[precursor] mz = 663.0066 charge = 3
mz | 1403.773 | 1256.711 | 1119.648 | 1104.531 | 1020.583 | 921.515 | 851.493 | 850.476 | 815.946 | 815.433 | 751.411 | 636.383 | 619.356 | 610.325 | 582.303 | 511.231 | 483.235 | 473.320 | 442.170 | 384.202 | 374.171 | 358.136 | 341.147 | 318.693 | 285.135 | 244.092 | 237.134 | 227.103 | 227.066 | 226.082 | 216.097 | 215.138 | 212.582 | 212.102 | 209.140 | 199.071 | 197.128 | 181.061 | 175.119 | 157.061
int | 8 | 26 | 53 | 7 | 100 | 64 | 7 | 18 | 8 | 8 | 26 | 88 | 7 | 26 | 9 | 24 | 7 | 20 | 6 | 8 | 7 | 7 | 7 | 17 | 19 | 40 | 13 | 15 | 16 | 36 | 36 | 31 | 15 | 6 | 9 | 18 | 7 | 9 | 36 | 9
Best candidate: NENPDFHVVAIDYGLKR (confidence 90%)
Modifications: none; Chemical formula: C89H135N25O27; Theoretical neutral mass: 1985.9959 Da; Backbone bonds with an ion: 6 of 16; Source protein: Carbamoyl phosphate synthase small chain (carA, A0A1I7NWN0); Residues the ladder does not order: N1-E2, P4-I11, G14-K16
Fragment ions: y1+ at 175.119, a2+ at 216.097, b2-H2O+ at 226.082, b2-NH3+ at 227.066, b2+ at 244.092, y5++ at 318.693, int. ENP at 341.147, b3+ at 358.136, int. FHV at 384.202, y4+ at 473.320, y5-NH3+ at 619.356, y5+ at 636.383, y6+ at 751.411

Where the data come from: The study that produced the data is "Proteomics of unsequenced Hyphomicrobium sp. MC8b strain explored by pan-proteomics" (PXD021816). Origin (species): Hyphomicrobium sp. MC8b. The sample: strain: MC8b; material: cells; medium: mineral minimal medium; time: exponential phase; genome: PRJEB40967. The protease used was trypsin. Data acquired on Q Exactive HF.